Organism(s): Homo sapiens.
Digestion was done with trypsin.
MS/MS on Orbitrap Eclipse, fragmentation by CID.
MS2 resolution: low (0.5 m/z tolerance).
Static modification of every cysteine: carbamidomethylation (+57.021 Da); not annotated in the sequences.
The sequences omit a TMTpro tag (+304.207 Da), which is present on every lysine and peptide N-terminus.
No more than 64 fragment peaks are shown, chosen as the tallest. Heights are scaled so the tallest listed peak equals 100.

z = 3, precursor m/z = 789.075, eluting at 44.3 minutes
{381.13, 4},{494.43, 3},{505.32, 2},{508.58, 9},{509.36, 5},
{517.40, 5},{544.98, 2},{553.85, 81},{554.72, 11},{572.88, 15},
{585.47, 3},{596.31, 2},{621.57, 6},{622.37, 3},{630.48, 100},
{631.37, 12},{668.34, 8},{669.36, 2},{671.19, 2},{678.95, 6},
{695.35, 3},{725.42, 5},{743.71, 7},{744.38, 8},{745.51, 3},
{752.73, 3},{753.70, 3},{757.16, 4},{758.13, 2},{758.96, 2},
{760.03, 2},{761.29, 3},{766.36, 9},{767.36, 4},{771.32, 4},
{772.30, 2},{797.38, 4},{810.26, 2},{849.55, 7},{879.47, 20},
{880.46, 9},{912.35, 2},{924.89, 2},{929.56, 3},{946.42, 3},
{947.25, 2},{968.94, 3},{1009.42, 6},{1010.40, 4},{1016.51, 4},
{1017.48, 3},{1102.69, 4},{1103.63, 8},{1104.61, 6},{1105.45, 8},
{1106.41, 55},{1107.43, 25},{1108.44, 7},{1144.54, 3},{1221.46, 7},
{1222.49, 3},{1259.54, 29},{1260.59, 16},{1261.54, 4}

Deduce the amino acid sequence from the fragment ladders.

The precursor sits at m/z 789.075 with charge 3+, so the neutral mass is 2364.203 Da.

Here is the y series, read from the C-terminus and starting from water plus a proton (19.018):
y(n) 668.34: +649.32 = a stretch that the mass alone does not identify
y(n) 797.38: +129.04 = E
y(n) 912.35: +114.97 = D
y(n) 1009.42: +97.07 = P
y(n) 1106.41: +96.99 = P
y(n) 1221.46: +115.05 = D
Difference between MH+ and the last y ion: 1143.75 = a stretch that the mass alone does not identify

b series (read from the N-terminus; start 1.007, a proton):
b2 596.31: +595.30 = possibly C(+57.02) + M, or Q + Y, after taking off the terminal +304.21
b3 695.35: +99.04 = V
b4 766.36: +71.01 = A
b5 879.47: +113.11 = L/I
b6 1016.51: +137.04 = H
b7 1144.54: +128.03 = Q
b8 1259.54: +115.00 = D

So far the sequence reads [595.30]VALHQDPPDE[649.32], with masses in place of the unread parts. L is written for L/I.

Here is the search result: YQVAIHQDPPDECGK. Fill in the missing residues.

(+304.21)-YQ accounts for the 595.30 gap (calc. 595.329).
C(+57.02)GK(+304.21) accounts for the 649.32 gap (calc. 649.354).
Total: 2364.203 Da calculated, 2364.203 Da from the precursor.

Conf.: confident
Peak identities: y3 at 668.34, y4 at 797.38, y5 at 912.35, y6 at 1009.42, y7 at 1106.41, y7++ at 553.85, y8 at 1221.46, b2 at 596.31, b3 at 695.35, b4 at 766.36, b5 at 879.47, b6 at 1016.51, b6++ at 508.58, b7 at 1144.54, b7++ at 572.88, b8 at 1259.54, b8++ at 630.48, b9++ at 678.95, b12++ at 849.55, b13++ at 929.56, y3 M+1 at 669.36, b4 M+1 at 767.36, b5 M+1 at 880.46, y6 M+1 at 1010.40, b6 M+1 at 1017.48, y7 M+1 at 1107.43, y8 M+1 at 1222.49, b8 M+1 at 1260.59